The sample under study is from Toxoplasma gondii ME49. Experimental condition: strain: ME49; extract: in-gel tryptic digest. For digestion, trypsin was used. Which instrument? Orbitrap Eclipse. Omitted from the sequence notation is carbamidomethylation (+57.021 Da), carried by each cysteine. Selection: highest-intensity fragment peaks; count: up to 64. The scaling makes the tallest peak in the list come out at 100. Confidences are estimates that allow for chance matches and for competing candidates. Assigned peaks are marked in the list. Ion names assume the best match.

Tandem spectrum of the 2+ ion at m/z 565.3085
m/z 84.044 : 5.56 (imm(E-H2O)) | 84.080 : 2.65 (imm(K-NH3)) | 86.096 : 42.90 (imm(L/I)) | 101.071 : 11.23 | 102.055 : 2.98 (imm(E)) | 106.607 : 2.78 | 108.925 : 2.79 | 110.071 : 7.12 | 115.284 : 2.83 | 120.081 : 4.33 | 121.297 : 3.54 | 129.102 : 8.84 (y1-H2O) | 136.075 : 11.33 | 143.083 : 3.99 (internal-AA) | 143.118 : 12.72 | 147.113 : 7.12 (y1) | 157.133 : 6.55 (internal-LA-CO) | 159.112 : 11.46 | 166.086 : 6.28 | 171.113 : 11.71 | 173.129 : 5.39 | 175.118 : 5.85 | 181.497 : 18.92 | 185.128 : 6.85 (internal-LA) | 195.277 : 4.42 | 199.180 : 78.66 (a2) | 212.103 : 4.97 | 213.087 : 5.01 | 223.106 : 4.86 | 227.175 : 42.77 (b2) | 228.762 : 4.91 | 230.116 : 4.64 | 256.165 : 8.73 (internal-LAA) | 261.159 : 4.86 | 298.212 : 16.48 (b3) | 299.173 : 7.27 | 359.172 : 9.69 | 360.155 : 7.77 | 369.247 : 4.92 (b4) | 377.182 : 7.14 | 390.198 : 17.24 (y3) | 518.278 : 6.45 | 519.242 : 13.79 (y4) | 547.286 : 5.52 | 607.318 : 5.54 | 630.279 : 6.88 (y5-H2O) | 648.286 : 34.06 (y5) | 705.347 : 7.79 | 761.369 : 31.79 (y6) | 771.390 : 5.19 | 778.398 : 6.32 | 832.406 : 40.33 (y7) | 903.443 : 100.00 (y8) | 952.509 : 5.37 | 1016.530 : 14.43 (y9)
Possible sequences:
  LLAAIEENEK (confidence 99%)
Precursor mass error: -0.2 ppm
Bond coverage: 8 of 9
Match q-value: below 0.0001
Species: Toxoplasma gondii
Measured neutral mass: 1128.602 Da
Order not shown by the fragments: N8-E9